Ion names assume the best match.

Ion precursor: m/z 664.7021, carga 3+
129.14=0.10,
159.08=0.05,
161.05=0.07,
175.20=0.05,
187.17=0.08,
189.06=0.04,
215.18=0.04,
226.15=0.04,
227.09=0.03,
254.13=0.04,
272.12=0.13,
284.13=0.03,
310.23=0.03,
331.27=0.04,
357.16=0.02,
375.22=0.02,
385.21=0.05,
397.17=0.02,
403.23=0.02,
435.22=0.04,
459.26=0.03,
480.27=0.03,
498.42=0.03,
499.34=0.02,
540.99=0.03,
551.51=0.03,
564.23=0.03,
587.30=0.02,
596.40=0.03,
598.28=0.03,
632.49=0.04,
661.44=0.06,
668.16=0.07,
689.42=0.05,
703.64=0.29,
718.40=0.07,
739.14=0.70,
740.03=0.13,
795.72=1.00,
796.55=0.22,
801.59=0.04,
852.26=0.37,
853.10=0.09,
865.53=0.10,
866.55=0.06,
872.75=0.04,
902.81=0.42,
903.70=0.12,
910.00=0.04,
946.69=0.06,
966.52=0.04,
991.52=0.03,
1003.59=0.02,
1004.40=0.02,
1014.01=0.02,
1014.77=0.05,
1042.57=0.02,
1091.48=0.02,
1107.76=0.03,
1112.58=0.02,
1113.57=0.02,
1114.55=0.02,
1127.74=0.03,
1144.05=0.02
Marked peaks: y1 at 175.20, b2 at 189.06, b3-H2O at 272.12, y5²⁺ at 331.27, b4-H2O at 385.21, b4 at 403.23, b5-H2O at 498.42, b6 at 587.30, y10²⁺ at 632.49, y5 at 661.44, y11²⁺ at 668.16, y12²⁺ at 703.64, y6 at 718.40, y13²⁺ at 739.14, y14²⁺ at 795.72, y15²⁺ at 852.26, y7 at 865.53, y7 isotope at 866.55, y16²⁺ at 902.81, b10 at 1014.77, y9 at 1107.76, b11 at 1127.74
Plausible peptides:
1) TSTILAAARELFGPELFR (confidence 0.99)
Elemental formula: C91H146N24O26; Error: +0.2 ppm; Matched intensity: 67%; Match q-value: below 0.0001; Source protein: Replication factor C subunit 4 (RFC4, P35249); Stretches of unproven order: T1-S2, P14-F17

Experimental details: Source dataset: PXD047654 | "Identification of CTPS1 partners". Organism: Homo sapiens. The sample: strain: HEK293T; material: cells; extract: GFP-Trap immunoprecipitate, on-bead tryptic digest. The digestion used trypsin. MS instrument: Orbitrap Fusion | fragmentation: HCD. The fragment scans are low resolution (about ±0.5 m/z).